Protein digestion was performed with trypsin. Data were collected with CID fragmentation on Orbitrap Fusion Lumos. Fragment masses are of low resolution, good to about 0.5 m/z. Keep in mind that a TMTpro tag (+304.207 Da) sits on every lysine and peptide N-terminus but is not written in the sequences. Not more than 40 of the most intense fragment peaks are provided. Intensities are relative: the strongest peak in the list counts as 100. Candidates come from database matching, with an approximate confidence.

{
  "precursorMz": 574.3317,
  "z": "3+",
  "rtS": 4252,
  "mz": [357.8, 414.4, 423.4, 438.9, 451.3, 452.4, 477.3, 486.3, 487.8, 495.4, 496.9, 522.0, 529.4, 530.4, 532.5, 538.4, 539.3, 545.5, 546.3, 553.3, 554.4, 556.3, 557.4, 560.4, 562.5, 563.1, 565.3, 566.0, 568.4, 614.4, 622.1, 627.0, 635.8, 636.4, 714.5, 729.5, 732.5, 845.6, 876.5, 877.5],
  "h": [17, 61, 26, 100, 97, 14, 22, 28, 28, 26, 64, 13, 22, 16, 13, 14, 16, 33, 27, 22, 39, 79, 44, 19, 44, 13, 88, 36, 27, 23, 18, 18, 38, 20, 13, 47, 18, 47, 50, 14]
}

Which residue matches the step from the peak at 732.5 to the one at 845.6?
gap=113.1; residue=leucine or isoleucine (L/I); residue mass=113.1

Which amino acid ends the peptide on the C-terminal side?
The residue is lysine (K).

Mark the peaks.
357.8 -> b4-H2O++, 414.4 -> b5-H2O++, 423.4 -> b5++, 438.9 -> y4++, 451.3 -> y1, 452.4 -> y1 M+1, 495.4 -> y5++, 496.9 -> b6++, 554.4 -> b7++, 568.4 -> parent-H2O+++, 614.4 -> y2, 627.0 -> b8-H2O++, 635.8 -> b8++, 714.5 -> b4-H2O, 729.5 -> y3, 732.5 -> b4, 845.6 -> b5, 876.5 -> y4, 877.5 -> y4 M+1

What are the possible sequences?
VVQTIM[Oxidation]DYK
ID confidence: confident

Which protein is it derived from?
Kazachoc, isoform G (kcc, A0A0B4LGD3), residues 907 to 915.